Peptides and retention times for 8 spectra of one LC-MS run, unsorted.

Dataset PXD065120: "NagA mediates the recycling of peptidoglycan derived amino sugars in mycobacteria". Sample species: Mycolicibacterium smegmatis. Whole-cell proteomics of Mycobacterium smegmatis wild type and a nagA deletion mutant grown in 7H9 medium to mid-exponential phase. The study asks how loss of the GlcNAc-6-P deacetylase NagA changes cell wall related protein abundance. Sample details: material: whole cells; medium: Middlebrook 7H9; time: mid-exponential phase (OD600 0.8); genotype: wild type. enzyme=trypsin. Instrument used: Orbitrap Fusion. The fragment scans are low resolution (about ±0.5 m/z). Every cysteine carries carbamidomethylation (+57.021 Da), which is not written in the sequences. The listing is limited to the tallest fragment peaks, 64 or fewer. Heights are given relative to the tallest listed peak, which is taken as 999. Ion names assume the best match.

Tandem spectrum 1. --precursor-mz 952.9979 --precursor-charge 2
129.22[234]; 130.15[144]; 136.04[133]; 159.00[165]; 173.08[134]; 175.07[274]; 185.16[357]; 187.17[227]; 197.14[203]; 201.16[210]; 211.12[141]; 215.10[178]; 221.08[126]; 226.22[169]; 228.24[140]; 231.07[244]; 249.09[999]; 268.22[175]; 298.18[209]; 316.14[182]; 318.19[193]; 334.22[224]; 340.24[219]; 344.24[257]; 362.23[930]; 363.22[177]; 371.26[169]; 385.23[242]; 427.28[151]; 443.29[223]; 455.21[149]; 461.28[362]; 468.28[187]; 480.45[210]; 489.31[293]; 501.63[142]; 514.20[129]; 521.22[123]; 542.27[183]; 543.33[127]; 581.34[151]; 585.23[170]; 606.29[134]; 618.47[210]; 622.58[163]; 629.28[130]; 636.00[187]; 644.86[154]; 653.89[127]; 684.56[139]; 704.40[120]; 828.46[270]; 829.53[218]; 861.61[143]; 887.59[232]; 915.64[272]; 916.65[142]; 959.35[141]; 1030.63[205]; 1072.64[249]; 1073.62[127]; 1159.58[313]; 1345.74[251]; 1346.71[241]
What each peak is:
489.31: y4
618.47: y5 +E
828.46: y7 +PL
915.64: y8 +S
1030.63: y9 +D
1159.58: y10 +E
1345.74: y12 +SV
249.09: b2 +M(ox)T
362.23: b3 +I
461.28: b4 +V
129.22: y1-18
231.07: b2-18
443.29: b4-18
542.27: b5-18
629.28: b6-18
221.08: a2
334.22: a3
344.24: b3-18 or y3-17
363.22: b3 iso1
916.65: y8 iso1
1346.71: y12 iso1
Top candidate: M(ox)TIVVSVEDSPLEQITK (0.99)
RT (min): 85.1

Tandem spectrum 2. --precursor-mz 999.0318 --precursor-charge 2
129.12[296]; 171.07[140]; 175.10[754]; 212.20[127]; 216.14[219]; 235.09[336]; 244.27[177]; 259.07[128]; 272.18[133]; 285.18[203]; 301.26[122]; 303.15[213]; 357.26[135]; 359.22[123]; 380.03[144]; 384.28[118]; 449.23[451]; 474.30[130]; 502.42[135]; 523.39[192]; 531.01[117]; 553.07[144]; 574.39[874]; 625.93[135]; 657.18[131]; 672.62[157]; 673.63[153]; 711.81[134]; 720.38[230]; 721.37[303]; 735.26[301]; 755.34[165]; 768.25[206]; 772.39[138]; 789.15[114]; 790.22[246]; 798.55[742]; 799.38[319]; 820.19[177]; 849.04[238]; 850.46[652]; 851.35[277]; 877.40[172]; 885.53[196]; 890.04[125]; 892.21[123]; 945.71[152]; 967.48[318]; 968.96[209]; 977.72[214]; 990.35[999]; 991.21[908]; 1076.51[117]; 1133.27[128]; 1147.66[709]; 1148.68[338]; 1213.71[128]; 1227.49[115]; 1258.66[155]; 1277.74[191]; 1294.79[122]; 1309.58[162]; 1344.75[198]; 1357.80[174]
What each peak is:
175.10: y1 +R
359.22: y3 +AL
720.38: y6 +PTY
1147.66: y10
574.39: y10^2
798.55: y14^2
216.14: b3 +SAG
303.15: b4 +S
735.26: b8
850.46: b9 +D
1277.74: b13
1344.75: y12-17
285.18: b4-18
384.28: b5-18
990.35: p-18^2
851.35: b9 iso1
1148.68: y10 iso1
Top candidate: SAGSVPHVDGLTRPTYALR (0.99)
RT (min): 45.1

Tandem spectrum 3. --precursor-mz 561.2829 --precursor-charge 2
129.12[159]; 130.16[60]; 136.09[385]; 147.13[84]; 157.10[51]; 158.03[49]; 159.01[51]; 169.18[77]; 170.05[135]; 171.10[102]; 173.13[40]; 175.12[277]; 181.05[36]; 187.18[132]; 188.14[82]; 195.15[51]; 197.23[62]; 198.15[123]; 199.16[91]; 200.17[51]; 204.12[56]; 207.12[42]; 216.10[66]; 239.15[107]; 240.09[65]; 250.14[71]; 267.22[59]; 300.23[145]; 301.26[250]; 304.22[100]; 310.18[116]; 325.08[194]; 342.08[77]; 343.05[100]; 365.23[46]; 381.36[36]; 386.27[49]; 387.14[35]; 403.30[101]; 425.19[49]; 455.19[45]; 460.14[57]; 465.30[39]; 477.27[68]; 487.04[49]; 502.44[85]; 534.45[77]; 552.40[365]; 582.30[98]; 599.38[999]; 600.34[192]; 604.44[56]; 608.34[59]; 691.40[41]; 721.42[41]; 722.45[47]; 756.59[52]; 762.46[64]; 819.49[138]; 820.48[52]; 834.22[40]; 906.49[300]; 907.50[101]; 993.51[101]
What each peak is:
175.12: y1 +R
304.22: y2 +E
403.30: y3 +V
502.44: y4 +V
599.38: y5 +P
300.23: y5^2
762.46: y6 +Y
819.49: y7 +G
906.49: y8 +S
993.51: y9 +S
216.10: b2 +QS
157.10: y1-18
386.27: y3-17
582.30: y5-17
198.15: b2-18
342.08: b4-18
343.05: b4-17
691.40: a7
552.40: p-18^2
136.09: Imm-Y
600.34: y5 iso1
820.48: y7 iso1
907.50: y8 iso1
Top candidate: QSSGYPVVER (0.99)
RT (min): 28.6

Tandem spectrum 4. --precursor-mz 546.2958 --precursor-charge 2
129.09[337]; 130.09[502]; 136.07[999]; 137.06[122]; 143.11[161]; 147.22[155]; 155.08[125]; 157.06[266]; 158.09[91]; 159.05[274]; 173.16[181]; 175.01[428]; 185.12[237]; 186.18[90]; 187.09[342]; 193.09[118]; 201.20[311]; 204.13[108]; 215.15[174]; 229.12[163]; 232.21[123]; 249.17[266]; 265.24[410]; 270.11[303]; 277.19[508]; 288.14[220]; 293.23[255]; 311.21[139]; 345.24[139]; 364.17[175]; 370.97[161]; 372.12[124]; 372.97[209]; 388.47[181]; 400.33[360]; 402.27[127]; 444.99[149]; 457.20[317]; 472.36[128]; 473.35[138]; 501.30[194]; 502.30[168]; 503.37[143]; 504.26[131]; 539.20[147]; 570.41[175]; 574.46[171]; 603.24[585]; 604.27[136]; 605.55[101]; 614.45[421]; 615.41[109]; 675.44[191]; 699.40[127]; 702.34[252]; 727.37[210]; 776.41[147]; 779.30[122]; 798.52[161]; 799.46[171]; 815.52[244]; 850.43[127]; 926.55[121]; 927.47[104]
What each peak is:
175.01: y1 +R
603.24: y7
702.34: y8 +V
815.52: y9 +L
277.19: b2 +FE
157.06: y1-18
229.12: y2-17
249.17: a2
604.27: y7 iso1
Top candidate: FELVGTAAGAR (0.99)
RT (min): 45.6

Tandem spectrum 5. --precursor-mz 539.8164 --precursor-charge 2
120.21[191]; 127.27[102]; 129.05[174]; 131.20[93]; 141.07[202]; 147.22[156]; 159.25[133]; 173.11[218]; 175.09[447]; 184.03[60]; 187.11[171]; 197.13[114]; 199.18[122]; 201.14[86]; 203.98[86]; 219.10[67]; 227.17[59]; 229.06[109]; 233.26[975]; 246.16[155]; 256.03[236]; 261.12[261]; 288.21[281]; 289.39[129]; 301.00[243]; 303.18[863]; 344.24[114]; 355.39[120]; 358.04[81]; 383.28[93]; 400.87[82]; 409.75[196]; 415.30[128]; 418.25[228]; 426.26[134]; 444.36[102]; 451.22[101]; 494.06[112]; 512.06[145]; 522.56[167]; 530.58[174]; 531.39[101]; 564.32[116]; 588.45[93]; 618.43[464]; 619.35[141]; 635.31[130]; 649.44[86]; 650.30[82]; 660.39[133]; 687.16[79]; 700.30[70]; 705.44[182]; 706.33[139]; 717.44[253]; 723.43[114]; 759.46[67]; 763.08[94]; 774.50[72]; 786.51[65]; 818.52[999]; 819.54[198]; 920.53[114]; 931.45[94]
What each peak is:
175.09: y1 +R
303.18: y2 +K
418.25: y3 +D
618.43: y5 +SL
717.44: y6 +V
818.52: y7 +T
409.75: y7^2
931.45: y8 +I
261.12: b2 +FI
700.30: y6-17
344.24: b3-18
759.46: b7-17
233.26: a2
619.35: y5 iso1
819.54: y7 iso1
Top candidate: FITVSLDKR (0.99)
RT (min): 38.8

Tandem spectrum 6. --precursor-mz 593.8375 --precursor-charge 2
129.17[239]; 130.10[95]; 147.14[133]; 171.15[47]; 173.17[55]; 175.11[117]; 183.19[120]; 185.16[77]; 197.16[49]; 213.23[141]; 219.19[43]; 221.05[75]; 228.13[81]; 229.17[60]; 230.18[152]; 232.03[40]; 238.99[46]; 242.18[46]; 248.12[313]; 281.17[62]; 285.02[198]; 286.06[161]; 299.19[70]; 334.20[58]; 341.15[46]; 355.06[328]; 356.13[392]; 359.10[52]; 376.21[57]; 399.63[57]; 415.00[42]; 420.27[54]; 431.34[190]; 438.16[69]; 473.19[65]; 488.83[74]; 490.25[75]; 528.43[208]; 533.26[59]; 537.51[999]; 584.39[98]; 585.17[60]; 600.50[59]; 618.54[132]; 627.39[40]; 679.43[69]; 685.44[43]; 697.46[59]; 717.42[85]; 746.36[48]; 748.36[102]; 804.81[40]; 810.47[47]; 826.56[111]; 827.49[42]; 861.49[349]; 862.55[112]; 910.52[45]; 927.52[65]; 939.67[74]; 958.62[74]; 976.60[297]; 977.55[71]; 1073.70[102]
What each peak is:
147.14: y1 +K
248.12: y2 +T
490.25: y4 +LE
618.54: y5 +K
717.42: y6 +V
861.49: y8 +GS
431.34: y8^2
976.60: y9 +D
488.83: y9^2
1073.70: y10 +P
537.51: y10^2
697.46: b7
810.47: b8 +L
939.67: b9 +E
129.17: y1-18
230.18: y2-18
473.19: y4-17
600.50: y5-18
958.62: y9-18
528.43: y10-18^2
679.43: b7-18
183.19: a2
862.55: y8 iso1
977.55: y9 iso1
Top candidate: LPDGSVKLETK (0.99)
RT (min): 29.1

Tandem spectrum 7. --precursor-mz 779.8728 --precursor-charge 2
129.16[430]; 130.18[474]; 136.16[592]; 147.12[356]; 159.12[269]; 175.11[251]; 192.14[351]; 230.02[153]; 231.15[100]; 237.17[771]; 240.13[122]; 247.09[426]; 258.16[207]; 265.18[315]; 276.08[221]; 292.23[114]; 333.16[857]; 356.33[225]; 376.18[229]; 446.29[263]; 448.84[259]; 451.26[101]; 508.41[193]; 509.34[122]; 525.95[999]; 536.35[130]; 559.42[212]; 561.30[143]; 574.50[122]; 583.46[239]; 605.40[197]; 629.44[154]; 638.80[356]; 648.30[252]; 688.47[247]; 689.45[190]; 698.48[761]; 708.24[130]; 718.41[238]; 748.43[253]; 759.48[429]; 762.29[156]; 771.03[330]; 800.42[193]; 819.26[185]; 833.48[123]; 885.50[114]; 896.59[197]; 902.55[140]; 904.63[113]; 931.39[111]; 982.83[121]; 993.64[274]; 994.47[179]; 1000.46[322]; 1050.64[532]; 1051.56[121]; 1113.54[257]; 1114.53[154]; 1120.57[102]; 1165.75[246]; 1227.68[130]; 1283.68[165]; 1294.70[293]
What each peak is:
147.12: y1 +K
276.08: y2 +E
333.16: y3 +G
446.29: y4 +L
559.42: y5 +L
688.47: y6 +E
759.48: y7 +A
896.59: y8 +H
448.84: y8^2
993.64: y9 +P
1050.64: y10 +G
525.95: y10^2
1165.75: y11 +D
583.46: y11^2
1294.70: y12 +E
698.48: y13^2 +T
265.18: b2 +YT
800.42: b7
1000.46: b9 +AE
1113.54: b10 +L
1283.68: b12 +LG
129.16: y1-18
130.18: y1-17
258.16: y2-18
247.09: b2-18
376.18: b3-18
237.17: a2
771.03: p-18^2
994.47: y9 iso1
1051.56: y10 iso1
1114.53: b10 iso1
Top candidate: YTEDGPHAELLGEK (0.99)
RT (min): 33.9

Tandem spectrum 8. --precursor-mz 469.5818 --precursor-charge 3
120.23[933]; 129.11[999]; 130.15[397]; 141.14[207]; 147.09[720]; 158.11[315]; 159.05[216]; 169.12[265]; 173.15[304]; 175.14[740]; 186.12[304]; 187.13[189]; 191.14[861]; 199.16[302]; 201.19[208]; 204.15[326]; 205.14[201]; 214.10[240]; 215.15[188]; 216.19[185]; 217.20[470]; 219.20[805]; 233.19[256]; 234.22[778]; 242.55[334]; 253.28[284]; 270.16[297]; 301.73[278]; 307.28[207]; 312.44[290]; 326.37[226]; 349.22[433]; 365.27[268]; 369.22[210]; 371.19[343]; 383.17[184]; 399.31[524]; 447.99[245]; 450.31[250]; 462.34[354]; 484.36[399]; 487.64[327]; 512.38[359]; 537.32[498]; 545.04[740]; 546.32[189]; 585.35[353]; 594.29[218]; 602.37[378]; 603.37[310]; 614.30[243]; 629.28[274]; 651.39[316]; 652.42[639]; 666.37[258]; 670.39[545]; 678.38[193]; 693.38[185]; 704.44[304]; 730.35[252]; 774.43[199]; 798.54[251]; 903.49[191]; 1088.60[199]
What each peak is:
147.09: y1 +K
234.22: y2 +S
349.22: y3 +D
175.14: y3^2
462.34: y4 +L
666.37: y6 +GM(ox)
369.22: y7^2 +A
270.16: b2 +LR
399.31: b3 +E
512.38: b4 +L
307.28: b5^2 +T
670.39: b6 +G
798.54: b8 +AG
129.11: y1-18
253.28: b2-17
371.19: b7^2 or a3
Top candidate: LRELTGAGM(ox)LDSK (0.99)
RT (min): 30.9